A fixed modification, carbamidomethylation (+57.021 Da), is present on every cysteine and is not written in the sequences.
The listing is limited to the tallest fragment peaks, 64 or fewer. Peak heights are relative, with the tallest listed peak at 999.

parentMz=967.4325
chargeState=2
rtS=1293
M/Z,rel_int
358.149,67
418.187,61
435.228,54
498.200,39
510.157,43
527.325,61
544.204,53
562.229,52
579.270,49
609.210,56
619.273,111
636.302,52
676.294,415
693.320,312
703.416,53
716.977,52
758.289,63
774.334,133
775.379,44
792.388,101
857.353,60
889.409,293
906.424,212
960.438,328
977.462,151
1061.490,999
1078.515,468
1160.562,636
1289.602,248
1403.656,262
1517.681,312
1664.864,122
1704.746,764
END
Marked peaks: nothing assigned
Best match: no confident match
Precursor neutral mass: 1932.850 Da

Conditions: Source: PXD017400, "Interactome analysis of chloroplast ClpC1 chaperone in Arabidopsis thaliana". Biological source: Arabidopsis thaliana. Recorded for this sample: material: rosette leaf, StrepTactin affinity eluate. Digestion enzyme: trypsin. Data were collected on Q Exactive.